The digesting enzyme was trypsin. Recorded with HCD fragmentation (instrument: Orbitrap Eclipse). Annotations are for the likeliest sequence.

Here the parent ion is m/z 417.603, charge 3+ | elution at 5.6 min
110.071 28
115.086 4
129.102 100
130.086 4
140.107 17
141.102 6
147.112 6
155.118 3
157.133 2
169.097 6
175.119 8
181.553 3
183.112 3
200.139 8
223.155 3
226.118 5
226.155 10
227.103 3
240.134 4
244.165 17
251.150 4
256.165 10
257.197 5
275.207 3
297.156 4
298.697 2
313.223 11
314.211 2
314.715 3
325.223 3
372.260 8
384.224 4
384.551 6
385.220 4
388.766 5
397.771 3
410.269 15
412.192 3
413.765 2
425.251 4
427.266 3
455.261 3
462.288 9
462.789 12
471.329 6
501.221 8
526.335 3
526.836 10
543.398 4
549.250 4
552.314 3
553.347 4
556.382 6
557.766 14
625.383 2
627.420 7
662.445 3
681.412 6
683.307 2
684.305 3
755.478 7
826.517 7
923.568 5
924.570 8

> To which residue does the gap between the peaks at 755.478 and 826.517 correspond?
The gap amounts to 71.039; the matching residue is alanine (A) at residue mass 71.037.

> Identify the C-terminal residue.
Lysine, written K.

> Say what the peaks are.
y1 147.11
y2 244.17
y3 372.26
y4 556.38
y5 627.42
y5++ 314.21
y7 755.48
y8 826.52
y8++ 413.77
y9 923.57
y9++ 462.29
y10++ 526.34
b2 200.14
b6 553.35
y1-H2O 129.10
y1-NH3 130.09
y2-H2O 226.16
b2-NH3 183.11
int PAG 226.12
int PAGA 297.16
int GAAK[+56.0262] 384.22
int PAGAAK[+56.0262] 552.31

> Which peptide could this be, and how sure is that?
AKKPAGAAK[+56.0262]KPK
Estimated confidence: fairly high

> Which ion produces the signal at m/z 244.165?
m/z 244.165 is labelled y2, which refers to the last 2 residues (PK), charge 1+.

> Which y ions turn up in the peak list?
y1, y2, y3, y4, y5, y7, y8, y9 and y10.